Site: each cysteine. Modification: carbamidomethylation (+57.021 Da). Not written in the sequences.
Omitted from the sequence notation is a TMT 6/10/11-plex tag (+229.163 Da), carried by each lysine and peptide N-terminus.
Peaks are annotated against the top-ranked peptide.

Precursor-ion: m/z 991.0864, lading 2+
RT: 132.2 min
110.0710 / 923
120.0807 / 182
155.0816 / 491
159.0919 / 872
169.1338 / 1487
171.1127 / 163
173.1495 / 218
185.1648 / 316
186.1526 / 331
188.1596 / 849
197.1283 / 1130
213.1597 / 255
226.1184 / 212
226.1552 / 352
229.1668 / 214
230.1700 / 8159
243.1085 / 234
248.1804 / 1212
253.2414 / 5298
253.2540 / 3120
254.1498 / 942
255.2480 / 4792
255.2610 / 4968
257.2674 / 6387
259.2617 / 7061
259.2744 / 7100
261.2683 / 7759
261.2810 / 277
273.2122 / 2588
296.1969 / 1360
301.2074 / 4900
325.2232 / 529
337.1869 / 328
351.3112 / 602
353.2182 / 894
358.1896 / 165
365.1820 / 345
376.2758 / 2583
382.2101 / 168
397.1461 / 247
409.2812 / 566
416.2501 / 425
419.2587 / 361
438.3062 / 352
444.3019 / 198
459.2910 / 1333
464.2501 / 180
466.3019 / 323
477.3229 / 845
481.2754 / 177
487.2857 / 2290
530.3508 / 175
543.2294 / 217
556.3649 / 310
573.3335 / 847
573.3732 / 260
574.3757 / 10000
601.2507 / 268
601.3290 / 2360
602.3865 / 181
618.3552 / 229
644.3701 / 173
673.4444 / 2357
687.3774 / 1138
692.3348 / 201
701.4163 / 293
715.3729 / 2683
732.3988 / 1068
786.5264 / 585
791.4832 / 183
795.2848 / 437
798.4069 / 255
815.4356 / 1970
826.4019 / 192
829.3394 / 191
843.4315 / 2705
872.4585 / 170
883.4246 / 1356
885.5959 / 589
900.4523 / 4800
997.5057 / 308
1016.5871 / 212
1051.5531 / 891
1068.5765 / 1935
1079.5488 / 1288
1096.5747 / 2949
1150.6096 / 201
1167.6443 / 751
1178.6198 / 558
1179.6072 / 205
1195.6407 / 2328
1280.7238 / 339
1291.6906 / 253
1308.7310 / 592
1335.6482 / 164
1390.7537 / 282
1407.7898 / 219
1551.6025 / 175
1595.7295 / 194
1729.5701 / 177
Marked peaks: [(376.2758, "y1 +K"), (477.3229, "y2 +T"), (574.3757, "y3 +P"), (673.4444, "y4 +V"), (786.5264, "y5 +I"), (885.5959, "y6 +V"), (301.2074, "b1 +A"), (487.2857, "b2 +W"), (601.3290, "b3 +N"), (715.3729, "b4 +N"), (843.4315, "b5 +Q"), (900.4523, "b6 +G"), (997.5057, "b7 +P"), (1096.5747, "b8 +V"), (1195.6407, "b9 +V"), (1308.7310, "b10 +I"), (1407.7898, "b11 +V"), (556.3649, "y3-H2O"), (826.4019, "b5-NH3"), (883.4246, "b6-NH3"), (1079.5488, "b8-NH3"), (1178.6198, "b9-NH3"), (1291.6906, "b10-NH3"), (273.2122, "a1"), (459.2910, "a2"), (573.3335, "a3"), (687.3774, "a4"), (815.4356, "a5"), (872.4585, "a6"), (1068.5765, "a8"), (1167.6443, "a9"), (1280.7238, "a10"), (254.1498, "int. GPV"), (296.1969, "int. PVV"), (353.2182, "int. GPVV"), (382.2101, "int. QGPV"), (409.2812, "int. PVVI"), (543.2294, "int. WNNQ"), (159.0919, "immonium W"), (230.1700, "whole tag")]
Interpretation: AWNNQGPVVIVPTK
Estimated confidence: secure, 99%
Other possibilities: -
Mods: only the fixed ones
Chemical formula: C86[13C]8H151N21[15N]2O23
Intensity explained: 52%
Bond coverage: 13 of 13
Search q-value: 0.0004
Protein match: phosphoenolpyruvate mutase (MGAL_10B037203, A0A8B6HP01)
Position in protein: 239-252
Taxon: Mytilus galloprovincialis
Neutral mass: 1980.158 Da
Stretches of unproven order: none

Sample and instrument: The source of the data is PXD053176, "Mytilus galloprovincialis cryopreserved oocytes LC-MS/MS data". The sample was obtained from Mytilus galloprovincialis. Recorded for this sample: material: oocytes; multiplexed conditions: seawater control, DMSO 1.5 M, ethylene glycol 1.5 M, each cryoprotectant with flash freezing or monitored slow freezing; fraction: 8. Proteins were cut into peptides with trypsin. Instrument = LTQ Orbitrap Elite.